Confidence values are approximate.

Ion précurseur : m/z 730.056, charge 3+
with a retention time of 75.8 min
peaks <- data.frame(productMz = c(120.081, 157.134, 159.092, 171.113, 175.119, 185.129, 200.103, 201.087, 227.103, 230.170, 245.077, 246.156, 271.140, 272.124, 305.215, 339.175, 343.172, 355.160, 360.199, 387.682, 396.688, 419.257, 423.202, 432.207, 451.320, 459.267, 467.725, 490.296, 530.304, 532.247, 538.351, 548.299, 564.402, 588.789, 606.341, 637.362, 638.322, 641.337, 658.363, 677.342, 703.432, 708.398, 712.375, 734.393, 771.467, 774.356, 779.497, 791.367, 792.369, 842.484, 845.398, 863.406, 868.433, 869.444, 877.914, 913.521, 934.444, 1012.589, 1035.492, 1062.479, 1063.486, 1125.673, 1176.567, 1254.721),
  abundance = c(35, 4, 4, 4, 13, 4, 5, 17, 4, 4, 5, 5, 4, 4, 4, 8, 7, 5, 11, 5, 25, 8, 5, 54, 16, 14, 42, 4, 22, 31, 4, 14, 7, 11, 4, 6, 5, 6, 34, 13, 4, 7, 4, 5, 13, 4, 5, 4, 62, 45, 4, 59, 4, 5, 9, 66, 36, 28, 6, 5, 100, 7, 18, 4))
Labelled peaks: int. AL-28 (157.134); int. VA (171.113); y1 (175.119); int. AL (185.129); int. AQ (200.103); int. AE (201.087); int. ED (245.077); y2 (246.156); int. AQA (271.140); int. AAE (272.124); intact tag (305.215); y3-17 (343.172); y3 (360.199); b1 (419.257); y4 (459.267); y5 (530.304); b2 (548.299); y6-17 (641.337); y6 (658.363); b3 (677.342); y7-17 (712.375); b4-18 (774.356); b4 (792.369); y8 (842.484); b5-18 (845.398); b5 (863.406); y9 (913.521); b6 (934.444); y10 (1012.589); a7 (1035.492); b7 (1063.486); y11 (1125.673); b8 (1176.567); y12 (1254.721)
Interpretation: (+304.21)-NEEDAAELVALAQAVNAR (very strong)
Mods: a TMTpro tag on the N-terminus
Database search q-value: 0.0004
Source protein: Ubiquitin-like modifier-activating enzyme 1 (UBA1, P22314)
Taxon: Homo sapiens
Measured neutral mass: 2187.146 Da

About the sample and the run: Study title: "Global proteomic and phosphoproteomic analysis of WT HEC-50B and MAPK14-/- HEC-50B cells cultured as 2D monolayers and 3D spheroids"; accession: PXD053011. Organism of origin: Homo sapiens. Sample details: strain: HEC-50B; material: cells; time: 12 days culture; extract: phosphopeptides (Fe-NTA enrichment); mixed conditions: wild type and MAPK14 knockout, 2D monolayer and 3D spheroid; fraction: 2. Proteins were digested with trypsin. The mass spectrometer used was Orbitrap Exploris 480, with HCD as the fragmentation method.